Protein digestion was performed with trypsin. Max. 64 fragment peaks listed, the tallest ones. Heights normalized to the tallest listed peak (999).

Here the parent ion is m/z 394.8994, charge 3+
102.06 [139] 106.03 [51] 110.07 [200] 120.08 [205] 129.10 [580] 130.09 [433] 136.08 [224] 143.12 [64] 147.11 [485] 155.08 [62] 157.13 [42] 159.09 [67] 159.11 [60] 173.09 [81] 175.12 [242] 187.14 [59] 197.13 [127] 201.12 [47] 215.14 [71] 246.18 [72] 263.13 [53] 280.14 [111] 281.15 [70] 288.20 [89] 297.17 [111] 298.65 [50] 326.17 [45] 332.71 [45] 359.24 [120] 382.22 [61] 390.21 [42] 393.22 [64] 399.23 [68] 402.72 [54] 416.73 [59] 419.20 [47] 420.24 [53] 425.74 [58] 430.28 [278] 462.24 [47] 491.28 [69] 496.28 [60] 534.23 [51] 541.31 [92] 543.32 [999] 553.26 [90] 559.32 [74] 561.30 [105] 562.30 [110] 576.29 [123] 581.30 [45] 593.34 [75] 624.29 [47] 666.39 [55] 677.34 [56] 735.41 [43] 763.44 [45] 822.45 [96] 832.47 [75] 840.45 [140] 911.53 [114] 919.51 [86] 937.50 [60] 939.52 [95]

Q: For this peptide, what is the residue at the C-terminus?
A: Lysine, written K.

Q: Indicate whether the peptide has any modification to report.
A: None to report.

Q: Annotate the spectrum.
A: imm E = 102.06, y1-H2O = 129.10, y1-NH3 = 130.09, y1 = 147.11, y2 = 246.18, b5 2+ = 297.17, b7 2+ = 382.22, internal RIE = 399.23, b8-H2O 2+ = 416.73, y4 = 420.24, b8 2+ = 425.74, y5 = 491.28, internal PRIE = 496.28, y10 2+ = 543.32, b5 = 593.34, internal PRIEVA = 666.39, b7 = 763.44, y8 = 832.47, b9-H2O = 919.51, b9 = 937.50

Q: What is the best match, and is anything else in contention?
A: PPRIEVASSVK
Confidence in the match: firm

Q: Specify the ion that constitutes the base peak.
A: The m/z 543.32 peak is y10 2+, meaning the last 10 residues (PRIEVASSVK), charge 2+.

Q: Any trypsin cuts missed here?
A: Missed after R3; count 1.